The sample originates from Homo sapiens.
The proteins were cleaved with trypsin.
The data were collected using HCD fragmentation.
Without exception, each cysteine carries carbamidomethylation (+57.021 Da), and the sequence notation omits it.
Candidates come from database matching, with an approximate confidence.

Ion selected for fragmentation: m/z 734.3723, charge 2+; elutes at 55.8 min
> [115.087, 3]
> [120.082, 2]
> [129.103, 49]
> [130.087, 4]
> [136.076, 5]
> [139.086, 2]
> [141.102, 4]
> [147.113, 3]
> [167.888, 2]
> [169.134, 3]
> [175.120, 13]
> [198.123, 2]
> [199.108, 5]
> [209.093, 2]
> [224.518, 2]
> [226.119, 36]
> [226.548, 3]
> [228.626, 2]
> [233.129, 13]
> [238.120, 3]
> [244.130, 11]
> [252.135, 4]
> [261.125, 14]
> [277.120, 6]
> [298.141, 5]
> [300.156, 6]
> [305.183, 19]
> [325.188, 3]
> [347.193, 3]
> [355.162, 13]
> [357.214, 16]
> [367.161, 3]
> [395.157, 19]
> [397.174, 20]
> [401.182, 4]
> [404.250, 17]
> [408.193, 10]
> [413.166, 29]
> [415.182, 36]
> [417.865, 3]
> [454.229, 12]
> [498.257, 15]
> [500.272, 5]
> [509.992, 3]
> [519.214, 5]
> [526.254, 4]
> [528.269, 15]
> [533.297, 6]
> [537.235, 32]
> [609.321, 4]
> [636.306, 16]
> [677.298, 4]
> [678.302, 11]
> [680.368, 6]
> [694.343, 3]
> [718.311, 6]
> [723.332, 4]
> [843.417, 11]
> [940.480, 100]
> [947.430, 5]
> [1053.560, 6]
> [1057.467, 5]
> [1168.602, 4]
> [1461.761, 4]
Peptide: [+42.0106]-EKDIPYFEVSAK - 98%
Modified residues: acetylation on the N-terminus | Chemical formula: C68H102N14O22 | Calculated mass: 1466.7293 Da | Precursor error: +0.5 ppm | Matched intensity: 57% | Backbone bonds with an ion: 9 of 11 | Protein match: Ras-related protein Rab-7b (RAB7B, Q96AH8) | Measured neutral mass: 1466.730 Da | Order not fixed by the main ion series: E1-K2, S10-A11
Assignments: y1 = 147.11, y3 = 305.18, y4 = 404.25, y5 = 533.30, y6 = 680.37, y7 = 843.42, y8 = 940.48, y9 = 1053.56, y10 = 1168.60, b2 = 300.16, b3 = 415.18, b4 = 528.27, y1-H2O = 129.10, y1-NH3 = 130.09, b3-H2O = 397.17, a4 = 500.27, internal KDI = 357.21, internal PYF = 408.19, internal PYFE = 537.24, internal PYFEV = 636.31, internal PYFEVS = 723.33, immonium F = 120.08, immonium Y = 136.08